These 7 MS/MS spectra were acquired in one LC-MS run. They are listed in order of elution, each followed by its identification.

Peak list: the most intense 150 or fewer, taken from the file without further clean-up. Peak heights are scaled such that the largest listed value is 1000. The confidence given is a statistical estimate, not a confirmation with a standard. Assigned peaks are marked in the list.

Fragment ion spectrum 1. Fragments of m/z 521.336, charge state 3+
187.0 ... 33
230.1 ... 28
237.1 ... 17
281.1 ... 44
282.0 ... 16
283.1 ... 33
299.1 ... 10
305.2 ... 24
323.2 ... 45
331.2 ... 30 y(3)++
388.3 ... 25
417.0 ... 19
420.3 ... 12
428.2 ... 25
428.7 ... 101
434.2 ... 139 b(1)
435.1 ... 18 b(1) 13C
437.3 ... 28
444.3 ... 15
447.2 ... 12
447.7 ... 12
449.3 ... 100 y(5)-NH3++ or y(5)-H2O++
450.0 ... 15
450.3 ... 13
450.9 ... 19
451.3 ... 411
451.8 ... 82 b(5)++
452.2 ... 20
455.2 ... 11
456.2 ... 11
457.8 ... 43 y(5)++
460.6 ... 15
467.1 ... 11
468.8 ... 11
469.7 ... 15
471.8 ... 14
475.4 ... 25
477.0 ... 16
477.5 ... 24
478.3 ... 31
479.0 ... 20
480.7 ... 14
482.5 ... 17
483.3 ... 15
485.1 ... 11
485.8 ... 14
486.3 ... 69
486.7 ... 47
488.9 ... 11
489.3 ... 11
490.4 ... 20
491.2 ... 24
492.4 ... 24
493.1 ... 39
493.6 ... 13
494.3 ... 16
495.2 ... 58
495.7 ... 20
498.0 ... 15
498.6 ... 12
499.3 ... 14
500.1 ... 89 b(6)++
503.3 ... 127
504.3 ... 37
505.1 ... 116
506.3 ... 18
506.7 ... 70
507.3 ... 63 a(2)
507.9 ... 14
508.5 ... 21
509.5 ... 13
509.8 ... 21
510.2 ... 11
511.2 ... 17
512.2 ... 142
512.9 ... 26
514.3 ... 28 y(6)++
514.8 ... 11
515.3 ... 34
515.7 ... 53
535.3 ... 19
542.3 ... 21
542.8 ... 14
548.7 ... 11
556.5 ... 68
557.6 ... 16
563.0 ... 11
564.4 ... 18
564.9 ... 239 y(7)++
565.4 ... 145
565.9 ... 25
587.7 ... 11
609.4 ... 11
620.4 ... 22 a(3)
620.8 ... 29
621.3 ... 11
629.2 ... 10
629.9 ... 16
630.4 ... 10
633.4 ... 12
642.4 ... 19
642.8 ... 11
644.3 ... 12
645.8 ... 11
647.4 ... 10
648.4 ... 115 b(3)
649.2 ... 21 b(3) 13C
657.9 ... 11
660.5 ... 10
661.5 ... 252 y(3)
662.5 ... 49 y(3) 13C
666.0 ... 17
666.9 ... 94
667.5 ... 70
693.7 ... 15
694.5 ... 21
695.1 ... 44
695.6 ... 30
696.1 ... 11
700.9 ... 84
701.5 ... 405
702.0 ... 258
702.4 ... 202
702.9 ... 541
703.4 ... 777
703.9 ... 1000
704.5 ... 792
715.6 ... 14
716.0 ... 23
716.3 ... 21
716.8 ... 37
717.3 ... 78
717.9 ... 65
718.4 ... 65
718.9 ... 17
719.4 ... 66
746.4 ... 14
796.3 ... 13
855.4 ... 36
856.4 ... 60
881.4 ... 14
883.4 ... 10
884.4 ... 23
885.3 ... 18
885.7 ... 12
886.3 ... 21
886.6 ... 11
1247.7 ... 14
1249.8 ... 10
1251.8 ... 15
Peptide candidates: {"(+304.21)-ETIPRPIK(+304.21)": "98%"}
PTMs: a TMTpro tag on the N-terminus and a TMTpro tag on K8 | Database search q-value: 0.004 | Protein: DNA-directed RNA polymerase subunit beta' (rpoC, A0ABY3WDV2) | Observed mass: 1560.986 Da

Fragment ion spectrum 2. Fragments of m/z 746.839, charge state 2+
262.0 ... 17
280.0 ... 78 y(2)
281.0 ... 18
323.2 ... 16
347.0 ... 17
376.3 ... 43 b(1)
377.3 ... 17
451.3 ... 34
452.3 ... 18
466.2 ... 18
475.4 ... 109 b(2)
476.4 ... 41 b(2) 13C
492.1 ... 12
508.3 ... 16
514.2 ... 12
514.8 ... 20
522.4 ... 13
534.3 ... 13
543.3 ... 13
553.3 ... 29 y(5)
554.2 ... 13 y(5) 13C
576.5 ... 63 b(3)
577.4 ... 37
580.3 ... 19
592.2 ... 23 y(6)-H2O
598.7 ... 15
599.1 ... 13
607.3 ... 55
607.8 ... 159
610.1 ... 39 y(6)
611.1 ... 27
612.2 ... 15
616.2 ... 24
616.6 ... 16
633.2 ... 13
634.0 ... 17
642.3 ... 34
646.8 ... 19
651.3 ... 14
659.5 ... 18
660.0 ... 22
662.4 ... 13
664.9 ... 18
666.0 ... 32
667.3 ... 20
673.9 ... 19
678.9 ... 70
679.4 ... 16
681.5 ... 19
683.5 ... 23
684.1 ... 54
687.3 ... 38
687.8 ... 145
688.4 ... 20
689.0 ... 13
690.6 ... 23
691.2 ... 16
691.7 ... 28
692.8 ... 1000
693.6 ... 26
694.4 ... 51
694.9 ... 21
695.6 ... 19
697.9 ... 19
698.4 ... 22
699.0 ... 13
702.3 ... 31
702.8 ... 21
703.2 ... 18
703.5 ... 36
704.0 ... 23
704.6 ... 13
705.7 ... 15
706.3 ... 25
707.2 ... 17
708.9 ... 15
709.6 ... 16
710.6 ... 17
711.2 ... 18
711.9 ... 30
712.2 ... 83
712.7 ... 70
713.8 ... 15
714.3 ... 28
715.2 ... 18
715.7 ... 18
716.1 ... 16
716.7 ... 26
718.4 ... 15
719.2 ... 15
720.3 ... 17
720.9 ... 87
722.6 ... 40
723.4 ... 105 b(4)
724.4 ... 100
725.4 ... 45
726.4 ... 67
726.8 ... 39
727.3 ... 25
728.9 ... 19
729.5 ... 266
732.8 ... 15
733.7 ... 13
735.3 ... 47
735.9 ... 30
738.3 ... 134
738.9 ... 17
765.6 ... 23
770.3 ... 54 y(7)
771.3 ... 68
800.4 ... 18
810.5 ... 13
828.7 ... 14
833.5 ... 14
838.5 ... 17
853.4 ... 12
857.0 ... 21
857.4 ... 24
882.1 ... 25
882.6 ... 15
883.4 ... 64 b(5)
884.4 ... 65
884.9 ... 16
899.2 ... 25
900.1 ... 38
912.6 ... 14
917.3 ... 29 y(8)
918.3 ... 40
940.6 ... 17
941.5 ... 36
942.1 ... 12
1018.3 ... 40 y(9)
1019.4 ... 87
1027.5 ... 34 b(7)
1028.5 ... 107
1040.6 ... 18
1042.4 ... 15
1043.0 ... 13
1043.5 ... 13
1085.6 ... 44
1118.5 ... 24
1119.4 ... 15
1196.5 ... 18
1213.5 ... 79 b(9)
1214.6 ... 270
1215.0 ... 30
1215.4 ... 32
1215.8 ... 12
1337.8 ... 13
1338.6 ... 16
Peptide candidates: {"(+304.21)-AVTFC(+57.02)GSGEC(+57.02)T": "90%"}
PTMs: a TMTpro tag on the N-terminus, carbamidomethylation on C5 and carbamidomethylation on C10 | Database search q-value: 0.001 | Protein: Radical SAM domain protein (KY5_6968c, A0A291QKE9) | Observed mass: 1491.663 Da

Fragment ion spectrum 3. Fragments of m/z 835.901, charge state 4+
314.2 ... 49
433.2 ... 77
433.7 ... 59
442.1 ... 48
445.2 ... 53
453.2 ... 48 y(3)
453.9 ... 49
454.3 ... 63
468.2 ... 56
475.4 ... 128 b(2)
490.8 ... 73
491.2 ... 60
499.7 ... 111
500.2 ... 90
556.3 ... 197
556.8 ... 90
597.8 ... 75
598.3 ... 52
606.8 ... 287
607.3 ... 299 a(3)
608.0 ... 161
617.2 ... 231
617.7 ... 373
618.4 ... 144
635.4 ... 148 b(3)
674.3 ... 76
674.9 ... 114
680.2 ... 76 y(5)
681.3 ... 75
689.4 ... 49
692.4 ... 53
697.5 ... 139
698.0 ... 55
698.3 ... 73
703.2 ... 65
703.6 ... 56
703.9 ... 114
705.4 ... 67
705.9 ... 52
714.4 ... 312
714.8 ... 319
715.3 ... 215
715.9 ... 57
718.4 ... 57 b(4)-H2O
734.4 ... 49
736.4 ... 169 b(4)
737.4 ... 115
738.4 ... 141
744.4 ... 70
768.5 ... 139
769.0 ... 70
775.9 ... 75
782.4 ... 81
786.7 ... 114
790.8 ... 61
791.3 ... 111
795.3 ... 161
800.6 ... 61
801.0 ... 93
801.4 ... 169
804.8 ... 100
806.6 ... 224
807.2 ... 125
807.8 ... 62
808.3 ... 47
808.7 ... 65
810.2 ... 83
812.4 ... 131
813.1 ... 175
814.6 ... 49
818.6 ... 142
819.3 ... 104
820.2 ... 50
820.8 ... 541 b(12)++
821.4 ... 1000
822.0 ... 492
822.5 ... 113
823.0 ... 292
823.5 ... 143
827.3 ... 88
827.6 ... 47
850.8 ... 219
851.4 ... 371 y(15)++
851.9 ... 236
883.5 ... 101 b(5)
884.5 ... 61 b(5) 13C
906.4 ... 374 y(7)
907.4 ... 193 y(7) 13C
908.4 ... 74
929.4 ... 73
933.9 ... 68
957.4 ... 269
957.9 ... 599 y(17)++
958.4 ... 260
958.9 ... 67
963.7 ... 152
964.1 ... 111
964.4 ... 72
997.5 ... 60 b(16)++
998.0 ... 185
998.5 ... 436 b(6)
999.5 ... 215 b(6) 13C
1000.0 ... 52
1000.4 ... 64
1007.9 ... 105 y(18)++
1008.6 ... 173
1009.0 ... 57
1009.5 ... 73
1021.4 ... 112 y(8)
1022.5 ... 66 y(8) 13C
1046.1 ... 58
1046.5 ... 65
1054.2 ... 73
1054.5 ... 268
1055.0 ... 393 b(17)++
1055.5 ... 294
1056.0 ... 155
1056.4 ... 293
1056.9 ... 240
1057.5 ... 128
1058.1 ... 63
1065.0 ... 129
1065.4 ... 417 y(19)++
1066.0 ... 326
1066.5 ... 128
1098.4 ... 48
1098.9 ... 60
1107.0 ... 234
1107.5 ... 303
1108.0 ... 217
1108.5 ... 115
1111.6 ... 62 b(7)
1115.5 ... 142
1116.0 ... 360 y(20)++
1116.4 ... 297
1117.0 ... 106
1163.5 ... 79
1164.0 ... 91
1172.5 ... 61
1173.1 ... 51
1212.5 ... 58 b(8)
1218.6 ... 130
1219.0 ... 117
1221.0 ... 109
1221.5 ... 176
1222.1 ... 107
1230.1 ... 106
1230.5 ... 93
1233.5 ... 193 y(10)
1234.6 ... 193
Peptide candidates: {"(+304.21)-AVC(+57.02)TFDLTNTGRPGAQNPDDPENLDRY": "99%"}
PTMs: a TMTpro tag on the N-terminus and carbamidomethylation on C3 | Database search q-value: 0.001 | Protein: Peptidase M6-like domain-containing protein (KY5_8028c, A0A291QND1) | Observed mass: 3339.575 Da

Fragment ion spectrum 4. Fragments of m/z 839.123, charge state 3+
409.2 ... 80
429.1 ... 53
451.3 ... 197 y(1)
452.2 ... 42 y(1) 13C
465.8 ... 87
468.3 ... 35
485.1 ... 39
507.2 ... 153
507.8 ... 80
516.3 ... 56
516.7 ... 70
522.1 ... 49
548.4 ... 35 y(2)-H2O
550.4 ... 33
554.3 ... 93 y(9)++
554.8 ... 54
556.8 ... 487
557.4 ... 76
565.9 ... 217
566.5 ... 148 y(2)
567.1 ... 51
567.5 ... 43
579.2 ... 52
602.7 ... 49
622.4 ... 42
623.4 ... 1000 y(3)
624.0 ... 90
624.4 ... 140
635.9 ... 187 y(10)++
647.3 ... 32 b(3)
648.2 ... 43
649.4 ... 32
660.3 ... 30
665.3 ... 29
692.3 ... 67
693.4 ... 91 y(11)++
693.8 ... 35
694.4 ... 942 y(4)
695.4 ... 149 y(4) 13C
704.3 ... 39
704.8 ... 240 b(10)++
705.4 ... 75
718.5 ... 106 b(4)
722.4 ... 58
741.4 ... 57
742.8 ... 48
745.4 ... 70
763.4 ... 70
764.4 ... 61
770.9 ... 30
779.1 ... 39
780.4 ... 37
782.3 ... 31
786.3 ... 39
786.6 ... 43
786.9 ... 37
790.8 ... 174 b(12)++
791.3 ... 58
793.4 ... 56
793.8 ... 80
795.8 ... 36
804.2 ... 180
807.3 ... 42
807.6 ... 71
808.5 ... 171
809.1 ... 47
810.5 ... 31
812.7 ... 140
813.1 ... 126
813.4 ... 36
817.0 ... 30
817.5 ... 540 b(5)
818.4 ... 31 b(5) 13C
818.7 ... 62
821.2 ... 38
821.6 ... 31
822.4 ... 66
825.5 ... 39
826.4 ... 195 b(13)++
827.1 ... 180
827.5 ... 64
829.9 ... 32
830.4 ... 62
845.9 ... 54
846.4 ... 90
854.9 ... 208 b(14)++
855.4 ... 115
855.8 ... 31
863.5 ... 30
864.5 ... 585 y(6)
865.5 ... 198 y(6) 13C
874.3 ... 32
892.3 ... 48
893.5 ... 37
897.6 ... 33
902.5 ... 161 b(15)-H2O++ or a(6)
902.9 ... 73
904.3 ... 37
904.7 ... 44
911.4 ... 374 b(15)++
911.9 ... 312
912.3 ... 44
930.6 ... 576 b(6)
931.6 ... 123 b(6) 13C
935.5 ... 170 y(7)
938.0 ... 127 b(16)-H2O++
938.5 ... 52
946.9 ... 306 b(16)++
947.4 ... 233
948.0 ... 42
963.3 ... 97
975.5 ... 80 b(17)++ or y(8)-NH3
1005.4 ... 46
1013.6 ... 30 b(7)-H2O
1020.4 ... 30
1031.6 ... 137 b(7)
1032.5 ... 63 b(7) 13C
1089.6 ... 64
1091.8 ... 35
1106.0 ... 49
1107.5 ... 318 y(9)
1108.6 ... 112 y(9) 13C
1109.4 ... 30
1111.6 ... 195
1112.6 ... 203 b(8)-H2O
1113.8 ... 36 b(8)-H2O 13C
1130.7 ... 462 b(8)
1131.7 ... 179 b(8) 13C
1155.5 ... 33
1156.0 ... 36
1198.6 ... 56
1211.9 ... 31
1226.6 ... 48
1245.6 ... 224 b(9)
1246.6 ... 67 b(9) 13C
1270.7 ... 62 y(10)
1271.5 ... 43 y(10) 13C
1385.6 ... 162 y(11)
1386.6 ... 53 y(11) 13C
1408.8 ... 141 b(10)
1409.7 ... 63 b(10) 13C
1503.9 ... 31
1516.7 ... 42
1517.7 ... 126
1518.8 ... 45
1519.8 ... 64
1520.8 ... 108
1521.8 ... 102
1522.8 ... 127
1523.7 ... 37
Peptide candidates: {"(+304.21)-VENAVITVDYN(+0.98)GAGLAGDK(+304.21)": "90%"}
PTMs: a TMTpro tag on the N-terminus, deamidation on N11 and a TMTpro tag on K19 | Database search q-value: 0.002 | Protein: Secreted protein (KY5_4572c, A0A291QCS6) | Observed mass: 2514.347 Da

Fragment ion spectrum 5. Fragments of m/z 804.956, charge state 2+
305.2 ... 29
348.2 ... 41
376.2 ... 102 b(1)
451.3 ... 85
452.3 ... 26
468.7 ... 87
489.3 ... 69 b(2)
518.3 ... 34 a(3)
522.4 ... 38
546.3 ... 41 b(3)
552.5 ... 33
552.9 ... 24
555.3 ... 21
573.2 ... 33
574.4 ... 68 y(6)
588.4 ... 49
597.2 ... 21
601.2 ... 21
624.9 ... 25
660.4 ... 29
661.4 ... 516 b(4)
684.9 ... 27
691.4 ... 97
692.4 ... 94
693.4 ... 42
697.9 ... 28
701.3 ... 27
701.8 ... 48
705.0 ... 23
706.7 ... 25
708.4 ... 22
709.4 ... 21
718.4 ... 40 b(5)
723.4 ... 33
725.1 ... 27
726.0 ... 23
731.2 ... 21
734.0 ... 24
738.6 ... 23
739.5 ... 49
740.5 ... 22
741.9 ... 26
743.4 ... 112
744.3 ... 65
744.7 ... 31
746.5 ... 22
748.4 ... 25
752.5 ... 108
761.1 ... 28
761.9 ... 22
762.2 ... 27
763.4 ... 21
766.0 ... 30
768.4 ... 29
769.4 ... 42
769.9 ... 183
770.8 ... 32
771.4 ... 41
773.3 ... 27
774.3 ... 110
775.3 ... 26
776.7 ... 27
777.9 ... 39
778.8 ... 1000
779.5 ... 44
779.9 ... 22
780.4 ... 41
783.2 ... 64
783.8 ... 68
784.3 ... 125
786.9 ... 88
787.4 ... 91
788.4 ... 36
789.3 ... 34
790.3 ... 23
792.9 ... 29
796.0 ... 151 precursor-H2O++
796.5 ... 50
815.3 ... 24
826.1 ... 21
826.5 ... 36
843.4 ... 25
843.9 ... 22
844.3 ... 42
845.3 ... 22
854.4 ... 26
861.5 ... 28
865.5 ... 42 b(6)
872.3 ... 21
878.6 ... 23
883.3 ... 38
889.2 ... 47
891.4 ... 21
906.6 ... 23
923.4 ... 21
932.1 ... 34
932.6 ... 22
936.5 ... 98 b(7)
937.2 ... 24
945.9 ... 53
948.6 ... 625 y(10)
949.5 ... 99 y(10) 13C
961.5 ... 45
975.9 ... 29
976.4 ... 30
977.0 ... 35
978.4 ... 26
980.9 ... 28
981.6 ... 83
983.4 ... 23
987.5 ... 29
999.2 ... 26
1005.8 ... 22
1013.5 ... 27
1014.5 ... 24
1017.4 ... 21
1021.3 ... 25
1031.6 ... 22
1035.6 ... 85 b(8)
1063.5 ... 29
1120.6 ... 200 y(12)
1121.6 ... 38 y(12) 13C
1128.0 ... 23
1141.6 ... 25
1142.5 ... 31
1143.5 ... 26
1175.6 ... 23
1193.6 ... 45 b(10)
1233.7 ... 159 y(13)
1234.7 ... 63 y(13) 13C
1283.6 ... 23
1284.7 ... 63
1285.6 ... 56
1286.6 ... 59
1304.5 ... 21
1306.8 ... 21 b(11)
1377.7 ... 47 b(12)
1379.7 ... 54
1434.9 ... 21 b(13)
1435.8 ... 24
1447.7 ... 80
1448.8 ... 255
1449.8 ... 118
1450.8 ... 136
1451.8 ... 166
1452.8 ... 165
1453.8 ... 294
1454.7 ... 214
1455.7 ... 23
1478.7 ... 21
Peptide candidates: {"(+304.21)-ALGN(+0.98)GFAVSALAGR": "98%"}
PTMs: a TMTpro tag on the N-terminus and deamidation on N4 | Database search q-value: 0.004 | Protein: Glutamate-1-semialdehyde aminotransferase (KY5_0147c, A0A291Q0Z0) | Observed mass: 1607.897 Da

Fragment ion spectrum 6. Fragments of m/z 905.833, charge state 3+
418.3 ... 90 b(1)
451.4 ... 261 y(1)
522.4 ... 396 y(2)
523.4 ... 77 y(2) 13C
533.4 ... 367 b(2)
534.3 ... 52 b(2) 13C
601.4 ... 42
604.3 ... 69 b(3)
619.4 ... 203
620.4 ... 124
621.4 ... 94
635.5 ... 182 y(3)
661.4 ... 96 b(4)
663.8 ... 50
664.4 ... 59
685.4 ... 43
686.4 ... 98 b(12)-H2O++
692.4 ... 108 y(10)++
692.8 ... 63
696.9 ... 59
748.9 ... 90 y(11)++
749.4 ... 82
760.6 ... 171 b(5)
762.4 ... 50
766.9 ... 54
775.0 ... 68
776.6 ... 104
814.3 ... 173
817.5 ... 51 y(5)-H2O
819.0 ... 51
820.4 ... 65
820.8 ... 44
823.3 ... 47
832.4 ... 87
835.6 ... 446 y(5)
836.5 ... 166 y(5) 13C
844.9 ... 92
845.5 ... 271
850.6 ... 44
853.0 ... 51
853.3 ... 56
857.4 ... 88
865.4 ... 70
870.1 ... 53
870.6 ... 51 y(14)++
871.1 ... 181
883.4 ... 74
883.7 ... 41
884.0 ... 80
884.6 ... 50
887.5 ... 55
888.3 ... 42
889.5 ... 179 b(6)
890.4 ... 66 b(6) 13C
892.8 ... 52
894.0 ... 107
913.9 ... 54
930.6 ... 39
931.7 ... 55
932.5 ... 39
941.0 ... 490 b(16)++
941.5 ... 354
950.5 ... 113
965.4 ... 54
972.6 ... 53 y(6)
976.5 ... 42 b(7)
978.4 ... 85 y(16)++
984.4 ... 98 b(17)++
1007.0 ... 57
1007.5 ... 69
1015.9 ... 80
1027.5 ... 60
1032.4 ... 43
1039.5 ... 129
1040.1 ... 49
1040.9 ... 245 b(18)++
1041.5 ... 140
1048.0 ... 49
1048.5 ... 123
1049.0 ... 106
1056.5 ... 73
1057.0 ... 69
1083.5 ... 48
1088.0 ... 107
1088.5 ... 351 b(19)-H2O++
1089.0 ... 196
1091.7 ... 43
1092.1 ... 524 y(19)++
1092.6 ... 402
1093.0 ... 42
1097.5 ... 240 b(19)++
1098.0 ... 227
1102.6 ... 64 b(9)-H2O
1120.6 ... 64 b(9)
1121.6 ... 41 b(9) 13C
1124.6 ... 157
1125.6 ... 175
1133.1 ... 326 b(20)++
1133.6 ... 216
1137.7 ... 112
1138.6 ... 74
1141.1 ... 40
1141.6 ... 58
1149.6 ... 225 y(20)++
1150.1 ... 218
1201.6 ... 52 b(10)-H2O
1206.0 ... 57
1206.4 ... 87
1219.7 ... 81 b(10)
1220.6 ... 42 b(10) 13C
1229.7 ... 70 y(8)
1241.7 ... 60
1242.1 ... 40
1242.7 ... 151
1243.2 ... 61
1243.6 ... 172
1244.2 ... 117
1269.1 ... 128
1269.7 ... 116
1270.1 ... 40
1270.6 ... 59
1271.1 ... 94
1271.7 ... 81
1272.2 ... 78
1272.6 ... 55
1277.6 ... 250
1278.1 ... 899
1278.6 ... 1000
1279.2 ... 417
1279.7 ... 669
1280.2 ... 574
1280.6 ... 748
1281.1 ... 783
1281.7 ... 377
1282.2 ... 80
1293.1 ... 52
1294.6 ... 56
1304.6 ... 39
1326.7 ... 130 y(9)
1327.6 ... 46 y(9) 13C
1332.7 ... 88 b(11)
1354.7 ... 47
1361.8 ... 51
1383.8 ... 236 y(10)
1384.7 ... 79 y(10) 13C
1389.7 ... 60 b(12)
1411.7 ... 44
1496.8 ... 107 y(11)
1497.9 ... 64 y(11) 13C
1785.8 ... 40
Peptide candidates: {"(+304.21)-LDAGVESGSVIGPAWDSLLAK(+304.21) plus a sodium ion in place of a proton (+21.982 Da), site not determined": "90%"}
Observed mass: 2714.477 Da

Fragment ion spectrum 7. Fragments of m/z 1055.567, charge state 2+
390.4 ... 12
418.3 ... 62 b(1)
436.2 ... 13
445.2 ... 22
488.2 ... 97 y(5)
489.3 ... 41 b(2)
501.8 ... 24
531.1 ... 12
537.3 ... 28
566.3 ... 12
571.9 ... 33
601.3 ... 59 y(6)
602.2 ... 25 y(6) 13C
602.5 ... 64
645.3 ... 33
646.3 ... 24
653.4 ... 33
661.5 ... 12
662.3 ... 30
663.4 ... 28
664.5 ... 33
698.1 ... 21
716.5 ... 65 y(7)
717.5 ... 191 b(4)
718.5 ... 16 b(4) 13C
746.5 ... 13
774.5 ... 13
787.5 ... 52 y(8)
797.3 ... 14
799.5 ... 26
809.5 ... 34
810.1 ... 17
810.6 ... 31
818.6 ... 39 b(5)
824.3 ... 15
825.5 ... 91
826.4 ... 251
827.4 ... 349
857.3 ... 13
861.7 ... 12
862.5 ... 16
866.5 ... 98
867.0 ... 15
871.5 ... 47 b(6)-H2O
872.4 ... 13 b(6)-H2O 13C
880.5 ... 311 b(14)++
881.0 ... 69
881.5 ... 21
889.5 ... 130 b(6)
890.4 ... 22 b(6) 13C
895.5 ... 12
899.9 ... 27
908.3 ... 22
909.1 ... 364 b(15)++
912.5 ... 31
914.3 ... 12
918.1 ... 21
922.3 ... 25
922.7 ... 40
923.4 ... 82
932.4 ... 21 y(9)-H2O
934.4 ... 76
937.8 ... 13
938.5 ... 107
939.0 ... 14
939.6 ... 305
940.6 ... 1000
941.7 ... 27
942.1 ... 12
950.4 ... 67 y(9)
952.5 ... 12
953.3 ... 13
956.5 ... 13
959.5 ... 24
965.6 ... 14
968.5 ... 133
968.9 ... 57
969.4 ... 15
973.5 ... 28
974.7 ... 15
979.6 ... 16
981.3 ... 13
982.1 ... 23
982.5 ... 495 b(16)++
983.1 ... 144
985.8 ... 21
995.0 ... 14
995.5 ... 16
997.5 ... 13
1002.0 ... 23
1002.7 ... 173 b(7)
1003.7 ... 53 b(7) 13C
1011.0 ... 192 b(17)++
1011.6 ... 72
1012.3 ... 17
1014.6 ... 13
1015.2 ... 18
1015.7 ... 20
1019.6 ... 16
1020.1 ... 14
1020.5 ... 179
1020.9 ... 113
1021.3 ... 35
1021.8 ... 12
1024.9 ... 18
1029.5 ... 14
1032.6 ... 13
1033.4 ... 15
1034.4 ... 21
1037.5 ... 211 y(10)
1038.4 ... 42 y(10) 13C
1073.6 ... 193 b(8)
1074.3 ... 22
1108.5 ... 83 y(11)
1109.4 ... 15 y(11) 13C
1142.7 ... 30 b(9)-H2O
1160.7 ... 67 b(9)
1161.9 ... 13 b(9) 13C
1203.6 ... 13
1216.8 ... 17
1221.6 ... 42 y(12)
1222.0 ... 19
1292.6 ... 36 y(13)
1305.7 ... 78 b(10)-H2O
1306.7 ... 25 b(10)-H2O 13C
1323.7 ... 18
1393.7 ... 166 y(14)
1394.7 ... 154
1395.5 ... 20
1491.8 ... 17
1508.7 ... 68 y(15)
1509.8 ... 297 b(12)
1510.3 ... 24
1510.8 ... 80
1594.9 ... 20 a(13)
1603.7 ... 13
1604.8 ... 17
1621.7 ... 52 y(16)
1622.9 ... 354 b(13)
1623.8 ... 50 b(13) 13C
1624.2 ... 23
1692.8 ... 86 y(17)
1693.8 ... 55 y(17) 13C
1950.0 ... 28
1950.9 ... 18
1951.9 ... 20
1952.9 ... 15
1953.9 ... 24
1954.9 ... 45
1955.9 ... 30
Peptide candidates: {"(+304.21)-LAIDTALASYADLHGFGA": "90%"}
PTMs: a TMTpro tag on the N-terminus | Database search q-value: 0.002 | Protein: UDP-glucose 4-epimerase (KY5_0697c, A0A291Q2J6) | Observed mass: 2109.119 Da

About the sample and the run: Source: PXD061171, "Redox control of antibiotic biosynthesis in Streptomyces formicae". The material is from Streptomyces formicae. Recorded for this sample: material: whole-cell biomass; medium: SFM agar; time: 5 days growth. The peptides result from digestion with trypsin. Acquired on Orbitrap Eclipse with CID. Fragment masses are of low resolution, good to about 0.5 m/z.